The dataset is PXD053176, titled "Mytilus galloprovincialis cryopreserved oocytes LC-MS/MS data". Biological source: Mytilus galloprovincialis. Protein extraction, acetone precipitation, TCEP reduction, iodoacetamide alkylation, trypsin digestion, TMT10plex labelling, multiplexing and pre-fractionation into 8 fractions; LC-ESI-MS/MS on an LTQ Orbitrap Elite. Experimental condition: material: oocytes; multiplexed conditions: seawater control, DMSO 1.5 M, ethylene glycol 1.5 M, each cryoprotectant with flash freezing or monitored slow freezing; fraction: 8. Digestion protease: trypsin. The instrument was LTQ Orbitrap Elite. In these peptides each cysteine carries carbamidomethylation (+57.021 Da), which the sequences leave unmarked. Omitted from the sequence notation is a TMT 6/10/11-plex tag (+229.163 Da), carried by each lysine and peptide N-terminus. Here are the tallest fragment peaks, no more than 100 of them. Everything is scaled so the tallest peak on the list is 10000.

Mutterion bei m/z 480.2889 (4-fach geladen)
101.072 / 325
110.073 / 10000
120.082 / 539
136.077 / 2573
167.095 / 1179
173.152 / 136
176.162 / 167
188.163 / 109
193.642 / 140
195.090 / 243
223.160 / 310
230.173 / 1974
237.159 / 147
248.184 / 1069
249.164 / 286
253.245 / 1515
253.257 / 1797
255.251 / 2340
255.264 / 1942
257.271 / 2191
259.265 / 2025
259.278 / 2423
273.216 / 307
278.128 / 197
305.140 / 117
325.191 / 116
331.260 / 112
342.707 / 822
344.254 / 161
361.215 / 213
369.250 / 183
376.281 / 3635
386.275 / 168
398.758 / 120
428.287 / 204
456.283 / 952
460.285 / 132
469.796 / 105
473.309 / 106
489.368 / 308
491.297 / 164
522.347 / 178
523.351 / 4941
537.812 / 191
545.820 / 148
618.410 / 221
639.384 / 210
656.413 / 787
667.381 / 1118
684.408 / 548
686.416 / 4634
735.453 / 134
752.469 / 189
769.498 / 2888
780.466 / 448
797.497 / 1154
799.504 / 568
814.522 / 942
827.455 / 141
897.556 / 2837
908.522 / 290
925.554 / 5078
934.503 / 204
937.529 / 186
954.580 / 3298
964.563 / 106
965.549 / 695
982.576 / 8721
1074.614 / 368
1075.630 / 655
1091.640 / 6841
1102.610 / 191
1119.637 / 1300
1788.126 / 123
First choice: RSPNLQGHIYFK, highly likely
Matched intensity: 75%
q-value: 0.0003
Source protein: Vitellogenin (MGAL_10B083961, A0A8B6F3S5)
Position in protein: 850-861
Species: Mytilus galloprovincialis
Residues whose order the peaks leave open: P3-N4
Peak annotations:
110.073,Imm-H
982.576,b7
1091.640,a8
925.554,b6
523.351,y2
686.416,y3
376.281,y1
954.580,a7
769.498,a5
897.556,a6
136.077,Imm-Y
230.173,intact tag
1119.637,b8
167.095,internal-GH-CO
797.497,b5
667.381,b4-NH3
456.283,b2-NH3
342.707,b4^2+
656.413,a4
965.549,b7-NH3
799.504,y4
684.408,b4
120.082,Imm-F
780.466,b5-NH3
101.072,Imm-Q
908.522,b6-NH3
195.090,internal-GH
1102.610,b8-NH3
386.275,b1
237.159,b2^2+
193.642,b1^2+
325.191,internal-PNL
964.563,b7-H2O
473.309,b2